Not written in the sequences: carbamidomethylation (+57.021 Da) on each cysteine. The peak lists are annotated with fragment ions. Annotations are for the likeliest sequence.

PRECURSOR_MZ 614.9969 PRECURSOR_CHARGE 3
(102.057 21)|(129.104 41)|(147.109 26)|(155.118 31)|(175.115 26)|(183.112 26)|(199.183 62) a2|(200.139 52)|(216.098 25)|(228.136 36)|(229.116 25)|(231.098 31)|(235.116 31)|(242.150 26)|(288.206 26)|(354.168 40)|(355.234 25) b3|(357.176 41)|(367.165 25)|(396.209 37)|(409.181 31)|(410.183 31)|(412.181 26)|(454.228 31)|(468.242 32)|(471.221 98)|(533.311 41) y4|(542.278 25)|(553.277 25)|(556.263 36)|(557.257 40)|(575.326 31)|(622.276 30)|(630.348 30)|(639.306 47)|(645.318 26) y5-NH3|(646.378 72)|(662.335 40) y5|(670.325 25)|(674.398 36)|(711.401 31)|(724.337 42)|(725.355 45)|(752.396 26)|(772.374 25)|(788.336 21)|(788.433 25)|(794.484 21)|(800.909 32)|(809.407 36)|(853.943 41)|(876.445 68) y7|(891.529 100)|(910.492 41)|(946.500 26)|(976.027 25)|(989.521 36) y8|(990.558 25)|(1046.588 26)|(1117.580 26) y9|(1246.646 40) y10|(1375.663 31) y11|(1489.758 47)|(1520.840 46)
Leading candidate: IIQLEEQLDVETKER
Conf.: near certain
Could also be: -
Mods: none; Calculated monoisotopic mass: 1841.9735 Da; Mass error: -2.5 ppm; Intensity explained: 17%; Bond coverage: 8 of 14; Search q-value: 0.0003; Observed mass: 1841.969 Da

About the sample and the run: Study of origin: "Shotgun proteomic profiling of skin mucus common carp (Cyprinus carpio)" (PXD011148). Source organism: Cyprinus carpio. The peptides result from digestion with trypsin. The instrument used was TripleTOF 5600.